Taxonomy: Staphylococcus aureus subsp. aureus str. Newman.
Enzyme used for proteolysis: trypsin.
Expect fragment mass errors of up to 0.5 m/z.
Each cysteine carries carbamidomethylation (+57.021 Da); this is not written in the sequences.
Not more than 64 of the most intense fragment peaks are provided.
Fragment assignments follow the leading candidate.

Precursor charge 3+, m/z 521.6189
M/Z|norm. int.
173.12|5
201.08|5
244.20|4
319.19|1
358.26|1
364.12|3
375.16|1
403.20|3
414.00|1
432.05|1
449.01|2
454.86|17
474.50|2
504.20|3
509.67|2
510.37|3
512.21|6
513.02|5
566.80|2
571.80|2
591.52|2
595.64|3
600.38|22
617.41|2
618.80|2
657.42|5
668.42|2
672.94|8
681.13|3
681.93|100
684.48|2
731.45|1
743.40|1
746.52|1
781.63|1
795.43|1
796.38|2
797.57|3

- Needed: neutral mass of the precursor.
  1561.835 Da. Working: subtract the proton mass 1.00728 from the m/z, then multiply by 3.

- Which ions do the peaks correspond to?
  173.12 a_2+, 201.08 b_2+, 364.12 b_3+, 403.20 y_3+, 454.86 y_11+++, 600.38 y_10++ or y_5-NH3+, 672.94 y_11-H2O++, 681.93 y_11++

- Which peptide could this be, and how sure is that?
  1. TVYPLDKETIIDR 0.99

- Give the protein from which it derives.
  Pyruvate dehydrogenase E1 component subunit beta (NWMN_1422, A0A0H3KGN6), residues 238 to 250.

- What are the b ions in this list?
  b2 and b3.

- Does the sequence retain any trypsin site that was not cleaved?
  The number of missed sites is 1: after K7.